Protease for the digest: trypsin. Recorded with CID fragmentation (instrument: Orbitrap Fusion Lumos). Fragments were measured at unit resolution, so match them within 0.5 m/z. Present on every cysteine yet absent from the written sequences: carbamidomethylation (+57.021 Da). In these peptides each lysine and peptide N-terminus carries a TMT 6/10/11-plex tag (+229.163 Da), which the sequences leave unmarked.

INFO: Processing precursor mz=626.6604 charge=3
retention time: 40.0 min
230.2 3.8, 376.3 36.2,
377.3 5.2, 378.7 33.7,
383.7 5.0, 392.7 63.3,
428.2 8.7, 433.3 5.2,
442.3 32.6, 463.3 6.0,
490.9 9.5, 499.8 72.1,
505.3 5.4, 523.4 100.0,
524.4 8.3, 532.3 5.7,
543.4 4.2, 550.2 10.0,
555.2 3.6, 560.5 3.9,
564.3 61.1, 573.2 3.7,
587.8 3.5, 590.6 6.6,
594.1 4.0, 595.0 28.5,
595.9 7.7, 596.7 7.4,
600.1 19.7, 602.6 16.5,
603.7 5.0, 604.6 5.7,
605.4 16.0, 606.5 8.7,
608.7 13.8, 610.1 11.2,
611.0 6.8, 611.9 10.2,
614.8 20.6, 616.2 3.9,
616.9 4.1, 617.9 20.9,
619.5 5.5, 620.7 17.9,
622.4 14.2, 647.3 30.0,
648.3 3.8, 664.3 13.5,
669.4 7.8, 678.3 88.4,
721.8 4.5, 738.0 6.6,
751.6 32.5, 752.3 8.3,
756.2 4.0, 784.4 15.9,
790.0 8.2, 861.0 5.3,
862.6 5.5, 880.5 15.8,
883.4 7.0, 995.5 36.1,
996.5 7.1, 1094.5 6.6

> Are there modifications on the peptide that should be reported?
Negative.

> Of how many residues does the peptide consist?
Residues: 12.

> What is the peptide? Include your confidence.
SSQDHVDEEVFK (99%)

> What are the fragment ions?
y1 376.3, y1 isotope 377.3, b5(2+) 392.7, b6-H2O(2+) 433.3, b6(2+) 442.3, b7-H2O(2+) 490.9, b7(2+) 499.8, y2-H2O 505.3, y2 523.4, y2 isotope 524.4, b3 532.3, b8-H2O(2+) 555.2, b8(2+) 564.3, y3-NH3 605.4, precursor-H2O(3+) 620.7, y3 622.4, b4 647.3, b4 isotope 648.3, b10-H2O(2+) 669.4, b10(2+) 678.3, y10(2+) 738.0, y4 751.6, b5 784.4, y5 880.5, b6 883.4, y6 995.5, y6 isotope 996.5, y7 1094.5

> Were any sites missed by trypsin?
None.

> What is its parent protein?
Serine/threonine-protein kinase RIO1 (RIOK1, Q9BRS2), residues 415 to 426.

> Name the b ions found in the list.
b3, b4, b5, b6, b7, b8 and b10.